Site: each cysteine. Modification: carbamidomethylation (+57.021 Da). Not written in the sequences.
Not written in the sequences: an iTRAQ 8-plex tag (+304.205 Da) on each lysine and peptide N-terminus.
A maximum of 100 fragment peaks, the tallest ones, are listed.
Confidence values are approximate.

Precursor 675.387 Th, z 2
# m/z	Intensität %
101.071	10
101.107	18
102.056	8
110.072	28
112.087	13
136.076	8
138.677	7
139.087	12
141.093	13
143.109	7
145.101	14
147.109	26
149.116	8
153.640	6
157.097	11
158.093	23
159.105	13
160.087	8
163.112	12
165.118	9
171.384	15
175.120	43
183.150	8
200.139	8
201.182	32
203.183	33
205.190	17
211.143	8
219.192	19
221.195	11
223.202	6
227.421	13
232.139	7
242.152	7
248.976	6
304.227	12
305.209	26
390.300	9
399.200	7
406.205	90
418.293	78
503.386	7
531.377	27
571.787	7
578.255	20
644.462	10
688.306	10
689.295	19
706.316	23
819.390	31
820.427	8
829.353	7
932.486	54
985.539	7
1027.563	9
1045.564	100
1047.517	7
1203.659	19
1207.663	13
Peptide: LLIQGDSSGR - firm
Molecular formula: C50[13C]7H100N17[15N]O19
Theoretical neutral mass: 1348.7617 Da
Measured neutral mass: 1348.759 Da
Stretches of unproven order: G5-D6
Annotated peaks: [(406.205, "y4+"), (418.293, "b1+"), (932.486, "y9+"), (175.120, "y1+"), (819.390, "y8+"), (531.377, "b2+"), (706.316, "y7+"), (158.093, "y1-NH3+"), (578.255, "y6+"), (689.295, "y7-NH3+"), (112.087, "immonium R-NH3"), (688.306, "y7-H2O+"), (644.462, "b3+"), (101.071, "immonium Q"), (390.300, "a1+"), (232.139, "y2+"), (503.386, "a2+"), (242.152, "internal IQ")]

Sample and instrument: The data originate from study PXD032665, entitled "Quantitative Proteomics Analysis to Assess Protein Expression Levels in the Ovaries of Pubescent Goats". Origin (species): Capra hircus. Conditions of this sample: strain: Anhui white goat; material: ovary; itraq mix: prepubertal and pubertal ovaries. Protease: trypsin. What were the spectra measured on? Q Exactive HF.